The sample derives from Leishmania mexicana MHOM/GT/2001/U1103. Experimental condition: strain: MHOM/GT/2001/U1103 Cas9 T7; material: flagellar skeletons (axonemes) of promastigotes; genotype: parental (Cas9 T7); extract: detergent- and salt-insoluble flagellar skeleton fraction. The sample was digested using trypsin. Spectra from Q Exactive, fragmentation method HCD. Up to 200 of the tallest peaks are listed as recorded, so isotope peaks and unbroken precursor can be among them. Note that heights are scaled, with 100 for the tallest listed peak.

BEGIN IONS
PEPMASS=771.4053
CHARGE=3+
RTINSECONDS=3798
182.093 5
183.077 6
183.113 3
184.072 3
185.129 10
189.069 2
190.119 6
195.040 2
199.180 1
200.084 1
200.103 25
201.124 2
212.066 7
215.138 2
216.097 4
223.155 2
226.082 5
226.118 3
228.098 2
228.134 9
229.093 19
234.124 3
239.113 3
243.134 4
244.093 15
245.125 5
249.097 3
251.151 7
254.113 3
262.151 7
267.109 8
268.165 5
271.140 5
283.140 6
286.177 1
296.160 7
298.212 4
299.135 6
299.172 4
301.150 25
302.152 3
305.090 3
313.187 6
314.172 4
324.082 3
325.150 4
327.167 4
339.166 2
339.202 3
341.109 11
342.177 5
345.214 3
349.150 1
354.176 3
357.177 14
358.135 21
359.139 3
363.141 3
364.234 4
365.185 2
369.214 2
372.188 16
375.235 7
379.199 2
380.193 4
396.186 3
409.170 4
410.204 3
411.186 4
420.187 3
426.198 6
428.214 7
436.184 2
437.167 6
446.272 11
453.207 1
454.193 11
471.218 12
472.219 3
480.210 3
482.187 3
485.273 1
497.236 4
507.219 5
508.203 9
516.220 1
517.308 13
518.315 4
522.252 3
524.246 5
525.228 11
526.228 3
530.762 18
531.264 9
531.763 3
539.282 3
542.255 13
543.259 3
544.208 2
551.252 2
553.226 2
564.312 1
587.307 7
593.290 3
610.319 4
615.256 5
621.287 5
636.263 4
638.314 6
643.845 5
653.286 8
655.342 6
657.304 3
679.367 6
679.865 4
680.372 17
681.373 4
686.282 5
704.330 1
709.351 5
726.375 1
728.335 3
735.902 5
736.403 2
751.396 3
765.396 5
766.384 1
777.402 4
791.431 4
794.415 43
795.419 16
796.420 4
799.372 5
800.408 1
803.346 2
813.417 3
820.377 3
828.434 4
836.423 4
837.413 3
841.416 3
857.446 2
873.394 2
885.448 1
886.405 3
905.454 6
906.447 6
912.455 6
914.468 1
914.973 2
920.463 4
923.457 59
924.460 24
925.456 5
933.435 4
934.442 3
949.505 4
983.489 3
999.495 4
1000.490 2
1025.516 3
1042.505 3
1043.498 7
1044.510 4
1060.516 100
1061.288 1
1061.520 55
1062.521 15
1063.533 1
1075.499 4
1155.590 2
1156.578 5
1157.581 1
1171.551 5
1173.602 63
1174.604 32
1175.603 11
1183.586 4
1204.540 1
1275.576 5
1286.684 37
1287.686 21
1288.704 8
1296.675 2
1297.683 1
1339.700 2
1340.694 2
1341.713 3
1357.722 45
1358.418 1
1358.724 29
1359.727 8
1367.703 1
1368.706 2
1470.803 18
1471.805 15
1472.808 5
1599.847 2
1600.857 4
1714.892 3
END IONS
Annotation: 1060.516: y9, 1173.602: y10, 923.457: y8, 1061.520: y9 iso1, 1357.722: y12, 794.415: y7, 1286.684: y11, 1174.604: y10 iso1, 1358.724: y12 iso1, 301.150: b3, 200.103: internal AQ, 924.460: y8 iso1, 358.135: internal NNE, 1287.686: y11 iso1, 229.093: internal NN, 1470.803: y13, 530.762: y9(2+), 680.372: y6, 795.419: y7 iso1, 372.188: b4, 1062.521: y9 iso2, 244.093: internal NE, 1471.805: y13 iso1, 357.177: internal NEL, 517.308: y5, 471.218: internal LNNE, 446.272: y4, 1175.603: y10 iso2, 185.129: internal AL, 228.134: internal LN, 531.264: y9(2+) iso1, 1359.727: y12 iso2, 267.109: internal HE, 375.235: y3, 428.214: internal NELA, 296.160: internal ELA-18, 251.151: internal LH, 262.151: y2, 1043.498: y9-17, 587.307: y10(2+), 905.454: y8-18, 313.187: internal QAL, 283.140: b3-18, 679.367: y12(2+), 245.125: y2-17, 271.140: internal AQA, 925.456: y8 iso2, 226.082: internal NE-18, 765.396: parent-18(3+), 1156.578: y10-17, 342.177: internal LNN, 643.845: y11(2+), 1472.808: y13 iso2, 735.902: y13(2+), 298.212: internal LAL, 518.315: y5 iso1, 681.373: y6 iso1, 380.193: internal LHE, 679.865: y12(2+) iso1, 796.420: y7 iso2, 216.097: internal NE-28, 243.134: internal EL, 1044.510: y9-17 iso1, 314.172: internal ELA, 299.172: internal ALN, 364.234: internal LLH, 420.187: internal NYAA, 531.763: y9(2+) iso2, 239.113: internal HE-28, 472.219: internal LNNE iso1, 249.097: internal HE-18, 522.252: y9-17(2+), 354.176: b4-18, 1042.505: y9-18, 183.113: internal LS-18, 302.152: b3 iso1, 359.139: internal NNE iso1, 736.403: y13(2+) iso1, 914.973: y16(2+) iso1, 223.155: internal LH-28, 1339.700: y12-18, 1340.694: y12-18 iso1, 201.124: internal LS, 339.166: internal NEL-18, 215.138: internal EL-28, 1599.847: y14, 857.446: y15(2+), 1155.590: y10-18, 349.150: internal NYA, 485.273: b5, 1157.581: y10-17 iso1, 914.468: y16(2+), 1063.533: y9 iso3
Rank 1: TAQALNNELALLHENYAALSR (very strong)
Modifications: none
Calculated monoisotopic mass: 2311.1921 Da
Explained intensity: 73%
Cleavages seen: 17 of 20
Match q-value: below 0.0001
Species: Leishmania mexicana